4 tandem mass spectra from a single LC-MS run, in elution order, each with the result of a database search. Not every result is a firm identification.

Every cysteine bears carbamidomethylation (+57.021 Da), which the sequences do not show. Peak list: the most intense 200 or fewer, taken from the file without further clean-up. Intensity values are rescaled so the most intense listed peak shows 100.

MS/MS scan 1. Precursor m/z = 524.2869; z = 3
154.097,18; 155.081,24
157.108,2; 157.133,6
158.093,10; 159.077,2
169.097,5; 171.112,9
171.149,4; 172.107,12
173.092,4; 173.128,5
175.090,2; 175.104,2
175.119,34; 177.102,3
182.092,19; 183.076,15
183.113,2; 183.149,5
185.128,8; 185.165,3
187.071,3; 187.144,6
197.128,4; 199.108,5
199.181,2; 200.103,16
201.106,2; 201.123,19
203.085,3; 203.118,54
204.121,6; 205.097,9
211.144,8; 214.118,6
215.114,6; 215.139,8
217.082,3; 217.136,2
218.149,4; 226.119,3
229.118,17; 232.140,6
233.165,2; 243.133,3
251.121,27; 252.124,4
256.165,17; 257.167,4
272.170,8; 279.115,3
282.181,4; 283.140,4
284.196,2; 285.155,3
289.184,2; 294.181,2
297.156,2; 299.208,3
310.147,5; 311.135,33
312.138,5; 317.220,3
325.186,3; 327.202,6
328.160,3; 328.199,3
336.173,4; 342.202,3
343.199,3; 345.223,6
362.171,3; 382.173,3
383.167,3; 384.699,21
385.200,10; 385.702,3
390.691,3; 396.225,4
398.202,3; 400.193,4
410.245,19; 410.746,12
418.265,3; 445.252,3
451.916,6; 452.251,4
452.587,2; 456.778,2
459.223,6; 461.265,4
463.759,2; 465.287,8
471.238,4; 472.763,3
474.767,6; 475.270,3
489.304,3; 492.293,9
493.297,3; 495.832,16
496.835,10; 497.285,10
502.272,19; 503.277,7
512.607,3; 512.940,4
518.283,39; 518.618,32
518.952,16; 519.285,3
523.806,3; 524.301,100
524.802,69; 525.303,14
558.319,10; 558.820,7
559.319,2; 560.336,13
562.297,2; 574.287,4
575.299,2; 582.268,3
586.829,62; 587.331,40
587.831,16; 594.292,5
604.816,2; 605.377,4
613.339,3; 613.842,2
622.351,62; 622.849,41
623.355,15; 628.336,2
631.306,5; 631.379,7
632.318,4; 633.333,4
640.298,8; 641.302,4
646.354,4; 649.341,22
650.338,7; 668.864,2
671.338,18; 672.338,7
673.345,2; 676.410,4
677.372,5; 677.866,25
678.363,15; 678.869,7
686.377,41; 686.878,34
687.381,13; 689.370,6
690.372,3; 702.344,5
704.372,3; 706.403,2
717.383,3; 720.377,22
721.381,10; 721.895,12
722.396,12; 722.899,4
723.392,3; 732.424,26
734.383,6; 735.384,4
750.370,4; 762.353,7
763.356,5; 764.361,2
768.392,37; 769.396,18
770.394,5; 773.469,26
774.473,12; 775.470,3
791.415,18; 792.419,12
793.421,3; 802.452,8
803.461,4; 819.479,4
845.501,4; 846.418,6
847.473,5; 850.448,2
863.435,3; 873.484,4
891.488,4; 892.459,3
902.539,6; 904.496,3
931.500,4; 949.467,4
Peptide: QAQAGGERPALFLGR (0.99)
Error: +0.8 ppm
Explained intensity: 41%
Order not shown by the fragments: G6-E7
Peak identities: 175.119 y1 +R | 232.140 y2 +G | 345.223 y3 +L | 492.293 y4 +F | 605.377 y5 +L | 676.410 y6 +A | 773.469 y7 +P | 465.287 y8^2 +R | 558.319 y10^2 +GE | 586.829 y11^2 +G | 622.351 y12^2 +A | 686.377 y13^2 +Q | 721.895 y14^2 +A | 200.103 b2 +QA | 328.160 b3 +Q | 157.108 y1-18 | 158.093 y1-17 | 215.114 y2-17 | 328.199 y3-17 | 456.778 y8-17^2 | 613.339 y12-18^2 | 677.372 y13-18^2 | 677.866 y13-17^2 | 182.092 b2-18 | 183.076 b2-17 | 310.147 b3-18 | 311.135 b3-17 | 382.173 b4-17 | 390.691 b8-18^2 | 604.816 b12-18^2 | 172.107 a2 | 518.283 precursor-18^3 | 282.181 internal PAL | 400.193 internal GGER | 201.106 b2 iso1 | 312.138 b3-17 iso1 | 493.297 y4 iso1 | 518.618 precursor-18^3 iso1 | 518.952 precursor-18^3 iso2 | 519.285 precursor-18^3 iso3 | 558.820 y10^2 iso1 | 559.319 y10^2 iso2 | 587.331 y11^2 iso1 | 587.831 y11^2 iso2 | 613.842 y12-18^2 iso1 | 622.849 y12^2 iso1 | 623.355 y12^2 iso2 | 678.363 y13-17^2 iso1 | 678.869 y13-17^2 iso2 | 686.878 y13^2 iso1 | 687.381 y13^2 iso2 | 722.396 y14^2 iso1 | 722.899 y14^2 iso2 | 774.473 y7 iso1 | 775.470 y7 iso2
Probably mixed in: AALAAFGGVNR (2+), giving 256.165 b3 | 327.202 b4 | 445.252 y4 | 502.272 y5 | 649.341 y6 | 720.377 y7 | 791.415 y8 | 904.496 y9

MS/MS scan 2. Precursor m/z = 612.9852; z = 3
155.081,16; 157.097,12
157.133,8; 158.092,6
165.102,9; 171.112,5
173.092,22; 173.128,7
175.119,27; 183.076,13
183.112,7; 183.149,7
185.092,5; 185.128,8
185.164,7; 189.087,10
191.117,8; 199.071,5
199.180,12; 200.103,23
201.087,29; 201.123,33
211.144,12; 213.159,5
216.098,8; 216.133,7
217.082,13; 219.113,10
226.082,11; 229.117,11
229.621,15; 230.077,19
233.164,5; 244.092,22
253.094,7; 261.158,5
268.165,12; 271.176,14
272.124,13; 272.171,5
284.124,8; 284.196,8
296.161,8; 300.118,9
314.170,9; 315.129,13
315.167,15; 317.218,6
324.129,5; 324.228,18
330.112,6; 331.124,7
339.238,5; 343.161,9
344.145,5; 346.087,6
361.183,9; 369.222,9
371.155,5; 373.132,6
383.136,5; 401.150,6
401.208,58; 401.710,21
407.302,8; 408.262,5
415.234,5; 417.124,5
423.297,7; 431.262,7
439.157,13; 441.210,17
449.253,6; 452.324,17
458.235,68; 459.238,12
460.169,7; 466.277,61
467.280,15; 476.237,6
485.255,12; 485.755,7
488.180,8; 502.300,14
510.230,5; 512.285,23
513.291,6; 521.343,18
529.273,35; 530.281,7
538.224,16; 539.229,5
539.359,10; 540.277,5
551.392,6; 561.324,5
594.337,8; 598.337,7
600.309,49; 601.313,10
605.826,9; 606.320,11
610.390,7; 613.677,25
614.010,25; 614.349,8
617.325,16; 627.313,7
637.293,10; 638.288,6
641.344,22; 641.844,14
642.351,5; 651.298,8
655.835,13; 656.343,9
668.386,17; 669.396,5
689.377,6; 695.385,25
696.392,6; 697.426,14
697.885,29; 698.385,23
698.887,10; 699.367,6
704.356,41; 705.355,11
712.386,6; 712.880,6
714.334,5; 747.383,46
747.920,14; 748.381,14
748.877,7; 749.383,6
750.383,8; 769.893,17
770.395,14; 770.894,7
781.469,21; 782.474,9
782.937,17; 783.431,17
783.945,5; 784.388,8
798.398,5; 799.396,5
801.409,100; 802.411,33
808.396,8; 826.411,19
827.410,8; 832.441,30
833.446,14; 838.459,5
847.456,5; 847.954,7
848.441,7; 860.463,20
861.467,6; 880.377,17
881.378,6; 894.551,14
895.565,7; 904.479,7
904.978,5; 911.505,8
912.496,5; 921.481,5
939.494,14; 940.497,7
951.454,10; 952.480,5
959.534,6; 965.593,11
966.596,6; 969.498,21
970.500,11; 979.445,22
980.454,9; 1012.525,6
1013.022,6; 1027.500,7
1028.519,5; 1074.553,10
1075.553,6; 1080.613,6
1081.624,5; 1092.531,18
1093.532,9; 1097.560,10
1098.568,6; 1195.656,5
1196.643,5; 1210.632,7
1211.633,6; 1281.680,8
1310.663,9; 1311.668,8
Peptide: AAGVDLDDDALLRPPGGGK (0.90)
Error: -2.2 ppm
Explained intensity: 10%
Order not shown by the fragments: P15-G16, G17-K19
Peak identities: 261.158 y3 +GGK | 415.234 y5 +PG | 512.285 y6 +P | 668.386 y7 +R | 781.469 y8 +L | 894.551 y9 +L | 965.593 y10 +A | 1080.613 y11 +D | 1195.656 y12 +D | 1310.663 y13 +D | 655.835 y13^2 | 712.386 y14^2 +L | 769.893 y15^2 +D | 847.954 y17^2 +GV | 200.103 b3 +AAG | 808.396 b17-18^2 | 513.291 y6 iso1 | 770.395 y15^2 iso1 | 770.894 y15^2 iso2 | 782.474 y8 iso1 | 966.596 y10 iso1 | 1081.624 y11 iso1 | 1311.668 y13 iso1
Probably mixed in: GGDIVGEHDVLFAAPGER (3+), giving 175.119 y1 | 230.077 b3 | 343.161 b4 | 361.183 y3 | 458.235 y4 | 529.273 y5 | 600.309 y6 | 747.383 y7 | 860.463 y8 | 880.377 b9 | 959.534 y9 | 979.445 b10 | 1074.553 y10 | 1092.531 b11

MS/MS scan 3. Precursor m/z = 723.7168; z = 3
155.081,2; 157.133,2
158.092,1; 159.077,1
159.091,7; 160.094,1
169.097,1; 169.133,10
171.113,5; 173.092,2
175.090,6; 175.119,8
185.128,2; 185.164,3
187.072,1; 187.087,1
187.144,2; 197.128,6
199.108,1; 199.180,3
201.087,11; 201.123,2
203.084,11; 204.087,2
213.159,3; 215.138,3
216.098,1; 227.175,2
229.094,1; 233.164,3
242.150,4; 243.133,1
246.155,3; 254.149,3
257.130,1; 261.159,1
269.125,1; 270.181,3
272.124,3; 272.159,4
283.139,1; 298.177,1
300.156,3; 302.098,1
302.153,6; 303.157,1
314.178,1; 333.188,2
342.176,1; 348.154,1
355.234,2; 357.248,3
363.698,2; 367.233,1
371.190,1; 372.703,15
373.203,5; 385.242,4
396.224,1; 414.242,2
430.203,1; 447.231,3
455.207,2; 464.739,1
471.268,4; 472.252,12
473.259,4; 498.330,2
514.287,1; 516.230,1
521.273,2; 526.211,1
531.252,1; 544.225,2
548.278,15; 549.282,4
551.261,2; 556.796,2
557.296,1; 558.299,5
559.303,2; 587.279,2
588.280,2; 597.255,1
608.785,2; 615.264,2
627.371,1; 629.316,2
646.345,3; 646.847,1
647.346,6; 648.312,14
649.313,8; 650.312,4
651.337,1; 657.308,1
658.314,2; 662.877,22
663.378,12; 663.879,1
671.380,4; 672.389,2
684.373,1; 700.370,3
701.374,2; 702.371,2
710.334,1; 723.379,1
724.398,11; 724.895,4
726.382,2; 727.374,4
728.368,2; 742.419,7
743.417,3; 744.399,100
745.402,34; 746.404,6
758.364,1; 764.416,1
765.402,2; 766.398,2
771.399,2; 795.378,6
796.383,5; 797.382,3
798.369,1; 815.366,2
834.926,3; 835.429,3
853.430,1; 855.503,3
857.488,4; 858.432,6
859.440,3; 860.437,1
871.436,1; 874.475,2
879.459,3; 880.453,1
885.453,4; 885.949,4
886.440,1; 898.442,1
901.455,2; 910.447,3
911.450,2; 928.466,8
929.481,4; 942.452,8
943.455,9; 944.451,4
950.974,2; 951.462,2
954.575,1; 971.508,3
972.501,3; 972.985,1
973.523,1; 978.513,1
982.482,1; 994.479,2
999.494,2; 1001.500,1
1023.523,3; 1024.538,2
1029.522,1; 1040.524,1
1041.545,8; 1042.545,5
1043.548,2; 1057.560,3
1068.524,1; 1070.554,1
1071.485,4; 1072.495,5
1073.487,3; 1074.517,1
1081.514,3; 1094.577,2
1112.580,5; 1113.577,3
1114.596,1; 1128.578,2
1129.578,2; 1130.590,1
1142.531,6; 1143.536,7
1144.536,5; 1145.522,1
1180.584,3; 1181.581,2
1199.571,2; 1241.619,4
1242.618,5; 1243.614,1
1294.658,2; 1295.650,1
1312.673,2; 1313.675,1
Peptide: LTGLIEDEGLAEAIPVTNGTR (0.99)
Error: -1.8 ppm
Explained intensity: 46%
Order not shown by the fragments: L1-T2, D7-E8, G19-T20
Peak identities: 175.119 y1 +R | 333.188 y3 +GT | 447.231 y4 +N | 548.278 y5 +T | 647.346 y6 +V | 744.399 y7 +P | 372.703 y7^2 | 857.488 y8 +I | 1057.560 y10 +EA | 215.138 b2 +LT | 272.159 b3 +G | 385.242 b4 +L | 498.330 b5 +I | 627.371 b6 +E | 871.436 b8 +DE | 928.466 b9 +G | 1041.545 b10 +L | 1112.580 b11 +A | 1241.619 b12 +E | 158.092 y1-17 | 430.203 y4-17 | 531.252 y5-17 | 726.382 y7-18 | 727.374 y7-17 | 363.698 y7-18^2 | 197.128 b2-18 | 254.149 b3-18 | 367.233 b4-18 | 853.430 b8-18 | 910.447 b9-18 | 1094.577 b11-18 | 1294.658 b13-18 | 187.144 a2 | 357.248 a4 | 157.133 internal LA-28 | 159.077 internal TG | 171.113 internal GL | 173.092 internal AE-28 | 185.128 internal LA | 187.072 internal EG | 199.180 internal LI-28 | 201.087 internal AE | 201.123 internal VT | 216.098 internal TN | 227.175 internal LI | 242.150 internal GLA | 243.133 internal IE | 272.124 internal AEA | 298.177 internal PVT | 300.156 internal EGL | 302.098 internal DEG | 371.190 internal EGLA | 373.203 y7^2 iso1 | 549.282 y5 iso1 | 745.402 y7 iso1 | 746.404 y7 iso2 | 911.450 b9-18 iso1 | 1042.545 b10 iso1 | 1043.548 b10 iso2 | 1113.577 b11 iso1 | 1242.618 b12 iso1 | 1243.614 b12 iso2 | 1295.650 b13-18 iso1
Probably mixed in: AMVAEFFPGMTSR (2+), giving 203.084 b2 | 302.153 b3 | 551.261 y5 | 648.312 y6 | 795.378 y7 | 942.452 y8 | 1071.485 y9 | 1142.531 y10

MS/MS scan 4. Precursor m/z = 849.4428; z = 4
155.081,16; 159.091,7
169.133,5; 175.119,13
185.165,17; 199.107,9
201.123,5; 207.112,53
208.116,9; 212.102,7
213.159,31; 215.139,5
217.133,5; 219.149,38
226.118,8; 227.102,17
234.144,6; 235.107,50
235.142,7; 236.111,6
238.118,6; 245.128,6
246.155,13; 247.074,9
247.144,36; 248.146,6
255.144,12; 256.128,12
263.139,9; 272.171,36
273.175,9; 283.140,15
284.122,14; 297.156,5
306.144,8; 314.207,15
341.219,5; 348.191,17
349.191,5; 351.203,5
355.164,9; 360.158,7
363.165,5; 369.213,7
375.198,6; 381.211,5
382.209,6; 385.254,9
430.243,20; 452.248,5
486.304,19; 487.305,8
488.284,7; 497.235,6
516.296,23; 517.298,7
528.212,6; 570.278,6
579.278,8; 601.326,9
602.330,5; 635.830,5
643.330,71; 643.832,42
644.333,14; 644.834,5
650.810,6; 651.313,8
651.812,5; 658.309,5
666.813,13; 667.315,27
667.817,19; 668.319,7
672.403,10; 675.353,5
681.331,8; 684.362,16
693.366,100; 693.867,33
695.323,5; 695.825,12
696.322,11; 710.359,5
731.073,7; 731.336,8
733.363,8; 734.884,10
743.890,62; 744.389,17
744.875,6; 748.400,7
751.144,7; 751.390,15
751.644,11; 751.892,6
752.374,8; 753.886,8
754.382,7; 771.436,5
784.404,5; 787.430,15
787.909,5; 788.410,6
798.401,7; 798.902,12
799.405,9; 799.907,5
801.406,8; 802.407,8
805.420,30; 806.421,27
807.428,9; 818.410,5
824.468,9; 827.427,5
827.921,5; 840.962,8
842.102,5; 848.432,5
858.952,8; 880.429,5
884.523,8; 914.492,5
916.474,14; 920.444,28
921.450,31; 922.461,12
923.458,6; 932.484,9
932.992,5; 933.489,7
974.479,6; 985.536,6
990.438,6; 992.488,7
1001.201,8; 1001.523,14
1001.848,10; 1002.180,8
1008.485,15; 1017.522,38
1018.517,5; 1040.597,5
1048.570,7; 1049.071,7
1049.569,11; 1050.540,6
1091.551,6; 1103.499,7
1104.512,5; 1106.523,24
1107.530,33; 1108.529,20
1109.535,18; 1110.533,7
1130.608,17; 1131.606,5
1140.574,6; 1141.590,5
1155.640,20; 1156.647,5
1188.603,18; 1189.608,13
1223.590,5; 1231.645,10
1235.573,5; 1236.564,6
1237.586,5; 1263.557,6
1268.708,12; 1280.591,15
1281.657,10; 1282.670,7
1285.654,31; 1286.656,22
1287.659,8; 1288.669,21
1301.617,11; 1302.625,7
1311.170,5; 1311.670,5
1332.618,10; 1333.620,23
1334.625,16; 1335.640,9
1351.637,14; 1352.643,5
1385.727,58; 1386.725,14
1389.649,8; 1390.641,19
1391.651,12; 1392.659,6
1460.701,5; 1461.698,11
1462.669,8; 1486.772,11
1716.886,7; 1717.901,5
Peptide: FVFPGGAVDAEDARVPLASPLPPVCADRLTEK (0.60)
Peak identities: 381.211 y6^2 | 992.488 y8 +CA | 1091.551 y9 +V | 1188.603 y10 +P | 1285.654 y11 +P | 643.330 y11^2 | 748.400 y13^2 +PL | 827.427 y15^2 +AS | 751.144 y29^4 | 787.909 y30^4 +F | 247.144 b2 +FV | 974.479 y8-18 | 219.149 a2 | 248.146 b2 iso1 | 643.832 y11^2 iso1 | 644.333 y11^2 iso2 | 644.834 y11^2 iso3 | 751.390 y29^4 iso1 | 751.644 y29^4 iso2 | 751.892 y29^4 iso3 | 1189.608 y10 iso1 | 1286.656 y11 iso1 | 1287.659 y11 iso2
Probably mixed in: LVTPGTLTEDALLEAR (2+), giving 175.119 y1 | 213.159 b2 | 246.155 y2 | 314.207 b3 | 375.198 y3 | 488.284 y4 | 672.403 y6 | 787.430 y7 | 916.474 y8 | 1017.522 y9 | 1130.608 y10 | 1231.645 y11 | 1288.669 y12 | 1385.727 y13 | 1486.772 y14

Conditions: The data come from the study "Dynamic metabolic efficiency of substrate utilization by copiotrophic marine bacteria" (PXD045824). Organisms in this study: Alteromonas macleodii and Ruegeria pomeroyi DSS-3. Two copiotrophic marine bacteria, Ruegeria pomeroyi DSS-3 and Alteromonas macleodii MIT1002, were grown in batch culture on glucose, acetate, or both at equal carbon equivalents. Growth, uptake, respiration and gene and protein expression were followed through the growth cycle to understand determinants of bacterial growth and carbon use efficiency. Proteomes of biological triplicates were measured by label-free LC-MS/MS. Enzyme: trypsin. Acquisition was done on Orbitrap Fusion.